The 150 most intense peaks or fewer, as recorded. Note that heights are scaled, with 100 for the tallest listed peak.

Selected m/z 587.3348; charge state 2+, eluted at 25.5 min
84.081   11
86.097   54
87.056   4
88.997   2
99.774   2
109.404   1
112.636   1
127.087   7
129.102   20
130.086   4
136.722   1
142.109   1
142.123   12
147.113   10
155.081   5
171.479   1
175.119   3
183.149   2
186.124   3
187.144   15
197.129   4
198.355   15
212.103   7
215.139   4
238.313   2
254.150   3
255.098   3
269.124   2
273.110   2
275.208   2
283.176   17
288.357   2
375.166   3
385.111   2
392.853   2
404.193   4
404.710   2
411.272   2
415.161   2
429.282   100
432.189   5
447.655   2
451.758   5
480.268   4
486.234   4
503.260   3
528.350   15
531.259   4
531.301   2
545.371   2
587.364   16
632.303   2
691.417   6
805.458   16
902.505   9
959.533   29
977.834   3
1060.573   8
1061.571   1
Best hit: ITGPNYVPGKK
Confidence in the match: 99%
Elemental formula: C54H88N14O15 | Calculated mass: 1172.6554 Da | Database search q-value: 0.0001 | Measured neutral mass: 1172.655 Da
Fragment annotation: 147.11 -> y1, 275.21 -> y2, 429.28 -> y4, 528.35 -> y5, 691.42 -> y6, 805.46 -> y7, 902.51 -> y8, 451.76 -> y8^2, 959.53 -> y9, 480.27 -> y9^2, 1060.57 -> y10, 215.14 -> b2, 129.10 -> y1-H2O, 130.09 -> y1-NH3, 411.27 -> y4-H2O, 197.13 -> b2-H2O, 254.15 -> b3-H2O, 187.14 -> a2, 127.09 -> internal GP-CO, 155.08 -> internal GP, 186.12 -> internal GK, 212.10 -> internal PN, 269.12 -> internal GPN, 283.18 -> internal PGK, 375.17 -> internal PNY, 432.19 -> internal GPNY, 84.08 -> immonium K-NH3, 86.10 -> immonium L/I, 87.06 -> immonium N, 1061.57 -> y10 iso1

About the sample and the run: The material is from Schistosoma mansoni. The digesting enzyme was trypsin.